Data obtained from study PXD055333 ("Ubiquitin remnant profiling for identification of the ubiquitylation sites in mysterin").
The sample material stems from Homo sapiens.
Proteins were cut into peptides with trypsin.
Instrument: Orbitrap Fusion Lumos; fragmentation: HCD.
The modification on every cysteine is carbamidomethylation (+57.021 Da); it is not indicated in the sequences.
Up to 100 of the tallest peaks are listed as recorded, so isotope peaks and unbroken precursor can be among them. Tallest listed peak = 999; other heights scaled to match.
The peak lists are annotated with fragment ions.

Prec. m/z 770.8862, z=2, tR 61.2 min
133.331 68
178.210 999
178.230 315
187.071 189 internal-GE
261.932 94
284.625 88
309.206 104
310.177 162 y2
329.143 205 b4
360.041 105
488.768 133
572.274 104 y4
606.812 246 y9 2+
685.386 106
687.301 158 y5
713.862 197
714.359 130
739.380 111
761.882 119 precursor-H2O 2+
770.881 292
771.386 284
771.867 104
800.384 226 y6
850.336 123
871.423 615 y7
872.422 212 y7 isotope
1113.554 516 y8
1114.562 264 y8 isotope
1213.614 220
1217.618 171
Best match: AAGEVK(gg)ALDDFYK
Assignment confidence: almost certain
Theoretical neutral mass: 1539.7569 Da; Precursor mass error: +0.6 ppm; Cleavages seen: 7 of 12; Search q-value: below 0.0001; From protein: Protein pelota homolog (PELO, Q9BRX2); Residues: 271-283; Observed mass: 1539.758 Da; Residues whose order the peaks leave open: A1-E4, D10-F11, Y12-K13